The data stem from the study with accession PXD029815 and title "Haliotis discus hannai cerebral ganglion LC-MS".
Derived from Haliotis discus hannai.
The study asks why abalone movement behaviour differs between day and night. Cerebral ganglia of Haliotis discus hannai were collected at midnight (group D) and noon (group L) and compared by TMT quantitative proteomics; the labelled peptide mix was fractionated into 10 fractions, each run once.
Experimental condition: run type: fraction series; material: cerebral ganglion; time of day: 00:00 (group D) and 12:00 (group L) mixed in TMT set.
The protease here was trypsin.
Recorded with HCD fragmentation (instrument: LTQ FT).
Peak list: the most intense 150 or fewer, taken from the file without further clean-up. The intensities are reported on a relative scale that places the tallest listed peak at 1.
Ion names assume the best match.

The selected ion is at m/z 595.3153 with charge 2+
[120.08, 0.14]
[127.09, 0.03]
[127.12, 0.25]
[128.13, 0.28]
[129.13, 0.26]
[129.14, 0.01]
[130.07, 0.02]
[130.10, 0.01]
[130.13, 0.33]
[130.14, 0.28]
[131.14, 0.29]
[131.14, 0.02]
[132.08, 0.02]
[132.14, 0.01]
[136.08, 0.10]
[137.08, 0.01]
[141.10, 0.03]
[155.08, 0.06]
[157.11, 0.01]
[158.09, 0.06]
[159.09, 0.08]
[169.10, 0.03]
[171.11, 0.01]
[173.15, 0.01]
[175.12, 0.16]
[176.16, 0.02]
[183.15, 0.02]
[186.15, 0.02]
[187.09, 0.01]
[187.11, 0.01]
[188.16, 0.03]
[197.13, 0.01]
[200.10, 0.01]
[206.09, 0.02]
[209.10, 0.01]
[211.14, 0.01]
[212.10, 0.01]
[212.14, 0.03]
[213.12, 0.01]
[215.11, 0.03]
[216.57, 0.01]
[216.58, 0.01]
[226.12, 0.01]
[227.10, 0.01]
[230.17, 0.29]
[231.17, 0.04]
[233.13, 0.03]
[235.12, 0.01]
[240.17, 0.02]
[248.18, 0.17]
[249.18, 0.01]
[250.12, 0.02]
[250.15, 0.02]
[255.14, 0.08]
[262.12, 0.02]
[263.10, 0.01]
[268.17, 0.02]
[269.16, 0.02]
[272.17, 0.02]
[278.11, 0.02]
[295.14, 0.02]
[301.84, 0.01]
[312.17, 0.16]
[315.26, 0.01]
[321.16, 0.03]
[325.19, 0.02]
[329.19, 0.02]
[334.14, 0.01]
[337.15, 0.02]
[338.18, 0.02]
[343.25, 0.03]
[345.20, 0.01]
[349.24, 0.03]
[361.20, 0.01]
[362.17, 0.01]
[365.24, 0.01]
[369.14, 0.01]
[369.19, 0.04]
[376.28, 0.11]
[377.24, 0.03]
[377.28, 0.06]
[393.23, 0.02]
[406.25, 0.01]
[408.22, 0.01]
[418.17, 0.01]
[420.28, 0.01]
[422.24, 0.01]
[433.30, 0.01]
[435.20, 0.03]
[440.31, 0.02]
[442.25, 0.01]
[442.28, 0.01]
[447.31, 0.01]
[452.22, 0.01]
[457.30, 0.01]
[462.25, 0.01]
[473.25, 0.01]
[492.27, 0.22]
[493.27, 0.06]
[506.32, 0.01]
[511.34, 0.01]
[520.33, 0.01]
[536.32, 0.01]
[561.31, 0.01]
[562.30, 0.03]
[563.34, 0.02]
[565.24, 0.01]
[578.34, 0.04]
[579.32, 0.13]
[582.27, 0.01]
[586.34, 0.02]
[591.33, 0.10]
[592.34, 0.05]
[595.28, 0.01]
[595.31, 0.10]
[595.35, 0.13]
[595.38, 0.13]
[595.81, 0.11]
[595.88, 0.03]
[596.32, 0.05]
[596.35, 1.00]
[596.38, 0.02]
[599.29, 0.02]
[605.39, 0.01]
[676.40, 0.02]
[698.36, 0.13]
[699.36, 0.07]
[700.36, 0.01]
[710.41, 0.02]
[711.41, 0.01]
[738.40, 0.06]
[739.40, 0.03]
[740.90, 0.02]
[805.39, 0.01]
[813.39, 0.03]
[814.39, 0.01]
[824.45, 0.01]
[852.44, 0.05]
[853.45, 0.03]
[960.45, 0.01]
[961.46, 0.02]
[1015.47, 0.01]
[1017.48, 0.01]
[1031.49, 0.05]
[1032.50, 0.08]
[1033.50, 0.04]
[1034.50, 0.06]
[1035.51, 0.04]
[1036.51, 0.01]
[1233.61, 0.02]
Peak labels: 175.12 y1+ +R, 338.18 y2+ +Y, 452.22 y3+ +N, 599.29 y4+ +F, 698.36 y5+ +V, 813.39 y6+ +D, 377.24 b1+ +(+229.16)-F, 492.27 b2+ +D, 591.33 b3+ +V, 738.40 b4+ +F, 852.44 b5+ +N, 157.11 y1-H2O+, 158.09 y1-NH3+, 321.16 y2-NH3+, 435.20 y3-NH3+, 582.27 y4-NH3+, 349.24 a1+, 563.34 a3+, 710.41 a4+, 824.45 a5+, 595.31 precursor++, 362.17 internal-DVF, 120.08 Imm-F, 136.08 Imm-Y, 230.17 intact tag, 127.12 reporter, 128.13 reporter, 129.13 reporter, 129.14 reporter, 130.13 reporter, 130.14 reporter, 131.14 reporter, 131.14 reporter, 132.14 reporter isotope, 137.08 Imm-Y isotope, 231.17 intact tag isotope, 493.27 b2+ isotope, 592.34 b3+ isotope, 595.81 precursor++ isotope, 596.32 precursor++ 2nd isotope, 699.36 y5+ isotope, 700.36 y5+ 2nd isotope, 711.41 a4+ isotope, 739.40 b4+ isotope, 814.39 y6+ isotope, 853.45 b5+ isotope
Suggested sequence: (+229.16)-FDVFNYR - 0.99
Modified residues: a TMT 6/10/11-plex tag on the N-terminus; Elemental formula: C54[13C]4H81N12[15N]O14; Calculated mass: 1188.6130 Da; Precursor error: +2.5 ppm; Share of listed intensity explained: 51%; Bond coverage: 6 of 6; Observed mass: 1188.616 Da; Stretches of unproven order: none